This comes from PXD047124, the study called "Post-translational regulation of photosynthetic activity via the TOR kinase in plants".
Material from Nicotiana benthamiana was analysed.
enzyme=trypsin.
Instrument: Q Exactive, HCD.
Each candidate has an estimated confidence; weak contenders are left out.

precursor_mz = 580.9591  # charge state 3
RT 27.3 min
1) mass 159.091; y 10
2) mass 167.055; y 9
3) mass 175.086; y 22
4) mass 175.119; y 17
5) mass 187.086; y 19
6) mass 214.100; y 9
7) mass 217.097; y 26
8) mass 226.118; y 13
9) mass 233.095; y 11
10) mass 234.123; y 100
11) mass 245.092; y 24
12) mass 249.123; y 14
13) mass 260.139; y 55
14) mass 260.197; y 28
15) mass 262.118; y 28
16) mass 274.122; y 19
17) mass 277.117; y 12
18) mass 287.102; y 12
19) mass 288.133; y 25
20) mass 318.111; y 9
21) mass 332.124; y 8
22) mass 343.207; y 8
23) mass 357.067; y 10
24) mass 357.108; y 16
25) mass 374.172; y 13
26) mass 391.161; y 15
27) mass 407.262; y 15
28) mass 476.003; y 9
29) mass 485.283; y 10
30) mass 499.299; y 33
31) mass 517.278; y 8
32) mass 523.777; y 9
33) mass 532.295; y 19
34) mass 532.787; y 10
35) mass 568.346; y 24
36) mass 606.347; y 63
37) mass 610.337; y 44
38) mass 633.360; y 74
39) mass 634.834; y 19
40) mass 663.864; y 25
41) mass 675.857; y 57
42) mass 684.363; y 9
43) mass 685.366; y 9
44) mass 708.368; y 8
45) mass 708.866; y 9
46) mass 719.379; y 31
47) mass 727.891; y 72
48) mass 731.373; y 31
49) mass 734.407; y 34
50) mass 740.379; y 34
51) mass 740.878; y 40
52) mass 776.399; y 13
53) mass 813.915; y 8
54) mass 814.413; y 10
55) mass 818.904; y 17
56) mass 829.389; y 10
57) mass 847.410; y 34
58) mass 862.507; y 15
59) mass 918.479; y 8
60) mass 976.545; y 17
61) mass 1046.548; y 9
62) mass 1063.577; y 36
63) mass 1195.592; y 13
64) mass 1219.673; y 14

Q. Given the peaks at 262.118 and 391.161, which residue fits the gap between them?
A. The observed gap, 129.043, agrees with the residue mass of glutamate (E), 129.043.

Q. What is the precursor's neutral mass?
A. 1739.855 Da, calculated as (m/z − 1.00728) × 3.

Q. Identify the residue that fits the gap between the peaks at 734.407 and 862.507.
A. The observed gap, 128.100, agrees with the residue mass of lysine (K), 128.095.

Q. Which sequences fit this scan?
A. NFEMGVSNKTPEFIK - firm

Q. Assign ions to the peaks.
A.
234.12: a2
245.09: b2-NH3
249.12: int. FE-CO
260.20: y2
262.12: b2
277.12: int. FE
318.11: int. EMG
374.17: int. PEF
391.16: b3
407.26: y3
523.78: y9-NH3²⁺
532.30: y9²⁺
610.34: y11²⁺
633.36: y5
675.86: y12²⁺
731.37: y13-H2O²⁺
734.41: y6
740.38: y13²⁺
740.88: y13²⁺ 13C
813.92: y14²⁺
814.41: y14²⁺ 13C
862.51: y7
976.55: y8
1046.55: y9-NH3
1063.58: y9
1219.67: y11

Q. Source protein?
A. Elongation factor 1-gamma 2-like isoform X1 (LOC104212424, A0A1U7V0P8, Nicotiana sylvestris), residues 33 to 47 (other genes whose proteins hold it: 3).

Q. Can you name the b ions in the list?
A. b2 and b3.